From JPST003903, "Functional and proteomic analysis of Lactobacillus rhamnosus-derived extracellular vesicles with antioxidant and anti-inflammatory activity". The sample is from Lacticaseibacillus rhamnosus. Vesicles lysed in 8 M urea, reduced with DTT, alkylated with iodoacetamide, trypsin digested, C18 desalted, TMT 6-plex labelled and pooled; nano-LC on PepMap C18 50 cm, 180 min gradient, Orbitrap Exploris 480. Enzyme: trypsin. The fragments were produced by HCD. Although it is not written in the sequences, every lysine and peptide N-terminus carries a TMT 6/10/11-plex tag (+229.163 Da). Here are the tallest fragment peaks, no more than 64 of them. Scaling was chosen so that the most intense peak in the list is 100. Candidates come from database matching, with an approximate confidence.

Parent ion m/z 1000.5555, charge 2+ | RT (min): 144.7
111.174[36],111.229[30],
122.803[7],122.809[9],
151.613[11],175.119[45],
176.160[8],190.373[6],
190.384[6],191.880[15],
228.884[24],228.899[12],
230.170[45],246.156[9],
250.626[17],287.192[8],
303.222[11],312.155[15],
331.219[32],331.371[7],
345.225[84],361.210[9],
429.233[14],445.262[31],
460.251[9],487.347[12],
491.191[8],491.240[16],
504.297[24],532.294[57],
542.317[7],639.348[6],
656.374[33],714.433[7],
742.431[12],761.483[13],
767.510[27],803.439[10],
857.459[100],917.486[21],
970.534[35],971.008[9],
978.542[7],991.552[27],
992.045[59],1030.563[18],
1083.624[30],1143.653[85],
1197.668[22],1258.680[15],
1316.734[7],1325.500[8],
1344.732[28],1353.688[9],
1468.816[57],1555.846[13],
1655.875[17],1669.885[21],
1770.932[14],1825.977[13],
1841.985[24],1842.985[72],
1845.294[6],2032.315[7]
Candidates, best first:
1) TNSPIDIINFPVDVAR (99%)
Modifications: only the fixed ones
Chemical formula: C87[13C]4H147N22[15N]O27
Mass error: +1.2 ppm
Share of listed intensity explained: 69%
Bond coverage: 13 of 15
Observed mass: 1999.096 Da
Residues whose order the peaks leave open: P4-I5, P11-V12
Assignments:
857.459	b6
1143.653	y10
345.225	y3
992.045	precursor-NH3++
1468.816	y13
532.294	b3
175.119	y1
230.170	intact tag
970.534	b7
656.374	y6
331.219	b1
445.262	b2
1083.624	b8
1344.732	b10
991.552	precursor-H2O++
504.297	a3
1197.668	b9
1669.885	y15
917.486	y8
1030.563	y9
1655.875	b13
312.155	PVD internal
1258.680	y11
1555.846	y14
1825.977	b15
742.431	b5
303.222	a1
803.439	y7
246.156	y2
460.251	y4
714.433	a5
1316.734	a10
639.348	y6-NH3